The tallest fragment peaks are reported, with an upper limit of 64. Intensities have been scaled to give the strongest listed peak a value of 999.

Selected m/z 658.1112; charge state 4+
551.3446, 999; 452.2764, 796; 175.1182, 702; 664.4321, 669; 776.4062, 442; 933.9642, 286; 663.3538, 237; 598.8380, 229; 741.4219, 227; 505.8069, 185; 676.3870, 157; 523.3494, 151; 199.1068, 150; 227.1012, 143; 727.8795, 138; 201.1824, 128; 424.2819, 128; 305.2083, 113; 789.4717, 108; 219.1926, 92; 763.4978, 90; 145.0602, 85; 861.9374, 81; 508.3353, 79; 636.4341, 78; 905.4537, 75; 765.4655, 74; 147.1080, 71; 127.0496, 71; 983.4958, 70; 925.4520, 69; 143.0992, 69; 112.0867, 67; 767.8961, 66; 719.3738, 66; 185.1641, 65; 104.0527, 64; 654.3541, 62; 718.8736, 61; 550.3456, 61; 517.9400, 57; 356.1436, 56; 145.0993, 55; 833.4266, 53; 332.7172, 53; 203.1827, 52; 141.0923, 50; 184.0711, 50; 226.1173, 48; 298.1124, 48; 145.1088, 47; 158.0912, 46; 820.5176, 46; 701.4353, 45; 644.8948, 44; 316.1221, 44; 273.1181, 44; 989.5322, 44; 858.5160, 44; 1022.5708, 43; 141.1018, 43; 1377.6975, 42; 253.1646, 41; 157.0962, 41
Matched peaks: 175.12 = y1 +R | 741.42 = y6 | 505.81 = y8^2+ +LR | 598.84 = y10^2+ +GE | 663.35 = y11^2+ +E | 727.88 = y12^2+ +E | 776.41 = y13^2+ +P | 517.94 = y13^3+ | 833.43 = y14^2+ +N | 861.94 = y15^2+ +G | 905.45 = y16^2+ +S | 933.96 = y17^2+ +G | 983.50 = y18^2+ +V | 452.28 = b1 +(+304.21)-F | 551.34 = b2 +V | 664.43 = b3 +L | 763.50 = b4 +V | 820.52 = b5 +G | 158.09 = y1-NH3 | 273.12 = y2-NH3 | 654.35 = y11-H2O^2+ | 718.87 = y12-H2O^2+ | 719.37 = y12-NH3^2+ | 767.90 = y13-NH3^2+ | 925.45 = y17-NH3^2+ | 424.28 = a1 | 523.35 = a2 | 636.43 = a3 | 127.05 = internal GS-H2O | 145.06 = internal GS | 157.10 = internal VG | 199.11 = internal PE-CO | 226.12 = internal PQ | 227.10 = internal PE | 316.12 = internal GSGN | 356.14 = internal PEE | 112.09 = immonium R-NH3 | 305.21 = cleaved tag
Peptide: (+304.21)-FVLVGSGNPEEGELRPQLLDR (0.99)
PTMs: an iTRAQ 8-plex tag on the N-terminus; Formula: C109[13C]7H189N32[15N]O36; Calculated monoisotopic mass: 2628.4178 Da; Precursor mass error: -0.8 ppm; Bond coverage: 14 of 20; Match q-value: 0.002; Source protein: Mg-protoporphyrin IX chelatase (chlI, B0JVW7)

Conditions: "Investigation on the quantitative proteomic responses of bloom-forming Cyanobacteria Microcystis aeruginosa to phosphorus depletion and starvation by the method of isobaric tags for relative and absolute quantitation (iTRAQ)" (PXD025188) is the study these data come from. In terms of species, the sample is from Microcystis aeruginosa. Sample details: strain: FACHB-905; material: cells; medium: BG-11 with varied phosphorus; time: 7 days; mixed conditions: phosphorus 5.4 mg/L (2 replicates), 0.054 mg/L (3 replicates), 0 mg/L (3 replicates); fraction: SCX fraction 9. The sample was digested using trypsin. Tandem mass spectra were obtained on Q Exactive HF by means of HCD fragmentation.